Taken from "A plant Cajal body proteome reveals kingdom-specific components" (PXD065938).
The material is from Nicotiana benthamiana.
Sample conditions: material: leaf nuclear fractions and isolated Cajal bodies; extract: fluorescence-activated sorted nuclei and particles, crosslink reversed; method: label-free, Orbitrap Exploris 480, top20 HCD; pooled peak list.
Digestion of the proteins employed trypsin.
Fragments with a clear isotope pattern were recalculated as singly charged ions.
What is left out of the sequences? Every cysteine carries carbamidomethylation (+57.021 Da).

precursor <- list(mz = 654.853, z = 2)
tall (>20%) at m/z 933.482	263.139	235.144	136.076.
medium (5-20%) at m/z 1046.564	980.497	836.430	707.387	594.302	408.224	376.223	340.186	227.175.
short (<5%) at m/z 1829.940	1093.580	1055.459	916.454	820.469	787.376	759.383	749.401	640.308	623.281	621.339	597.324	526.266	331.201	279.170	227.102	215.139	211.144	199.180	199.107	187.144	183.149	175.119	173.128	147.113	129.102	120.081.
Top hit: YVIPELWNFK (99%)
PTMs: none
Chemical formula: C66H93N13O15
Theoretical neutral mass: 1307.6914 Da
Intensity explained: 87%
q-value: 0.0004
Protein: Myosin type-2 heavy chain 1-like (LOC104215308, A0A1U7VNB5)
Stretches of unproven order: Y1-V2, N8-F9
Fragment annotation:
120.081: Imm-F
129.102: y1-H2O+
136.076: Imm-Y
147.113: y1+
183.149: int(IP-CO)
199.107: int(PE-CO)
211.144: int(IP)
227.102: int(PE)
235.144: a2+
263.139: b2+
340.186: int(IPE)
376.223: b3+
408.224: y3+
526.266: int(PELW)
594.302: y4+
640.308: int(PELWN)
707.387: y5+
787.376: int(PELWNF)
836.430: y6+
916.454: y7-NH3+
933.482: y7+
1046.564: y8+